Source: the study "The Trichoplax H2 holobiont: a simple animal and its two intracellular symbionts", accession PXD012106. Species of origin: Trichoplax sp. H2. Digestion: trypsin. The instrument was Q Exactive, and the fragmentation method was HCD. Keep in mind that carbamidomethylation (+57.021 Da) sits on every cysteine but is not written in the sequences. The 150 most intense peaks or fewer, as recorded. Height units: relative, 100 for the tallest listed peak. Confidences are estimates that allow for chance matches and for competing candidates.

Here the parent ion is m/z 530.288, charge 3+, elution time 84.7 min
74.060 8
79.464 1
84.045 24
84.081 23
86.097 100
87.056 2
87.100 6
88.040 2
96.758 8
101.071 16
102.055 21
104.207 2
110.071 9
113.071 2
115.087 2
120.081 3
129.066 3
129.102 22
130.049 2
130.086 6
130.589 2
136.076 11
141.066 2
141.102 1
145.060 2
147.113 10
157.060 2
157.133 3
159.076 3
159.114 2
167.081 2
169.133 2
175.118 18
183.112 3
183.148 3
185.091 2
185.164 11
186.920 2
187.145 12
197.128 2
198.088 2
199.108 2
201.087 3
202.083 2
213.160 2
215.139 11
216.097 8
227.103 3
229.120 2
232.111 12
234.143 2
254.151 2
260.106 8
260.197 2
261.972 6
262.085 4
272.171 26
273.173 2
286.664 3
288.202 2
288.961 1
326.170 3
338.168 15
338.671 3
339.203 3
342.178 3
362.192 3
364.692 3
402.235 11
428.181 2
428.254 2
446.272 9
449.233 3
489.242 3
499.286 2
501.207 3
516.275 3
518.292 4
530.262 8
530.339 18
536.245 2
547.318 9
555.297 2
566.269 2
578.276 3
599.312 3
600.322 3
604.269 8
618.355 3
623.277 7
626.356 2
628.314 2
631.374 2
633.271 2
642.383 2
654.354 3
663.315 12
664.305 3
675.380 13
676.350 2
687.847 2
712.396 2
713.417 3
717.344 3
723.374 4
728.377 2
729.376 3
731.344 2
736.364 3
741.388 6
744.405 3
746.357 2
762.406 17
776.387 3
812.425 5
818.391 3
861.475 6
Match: M[+15.9949]NKPIQVSGATGTLR
Estimated confidence: 99%
PTMs: oxidation on M1 | Elemental formula: C66H117N21O22S | Calculated mass: 1587.8403 Da | Bonds covered: 10 of 14 | Protein: ATP-citrate synthase (TRIADDRAFT_22398, B3RQH9)
Fragment ions: 86.097 (immonium L/I), 84.045 (immonium Q-NH3), 84.081 (immonium K-NH3), 175.118 (y1), 762.406 (y8), 101.071 (immonium Q), 675.380 (y7), 547.318 (y5), 446.272 (y4), 74.060 (immonium T), 216.097 (int SGA), 861.475 (y9), 87.100 (immonium L/I M+1), 262.085 (b2), 449.233 (b8-NH3++), 618.355 (y6), 364.692 (b6++), 339.203 (int PIQ), 600.322 (b5), 744.405 (y8-H2O), 728.377 (b6), 198.088 (b2-CH4SO), 712.396 (y14-H2O++), 428.254 (y4-H2O), 87.056 (immonium N), 288.202 (y2)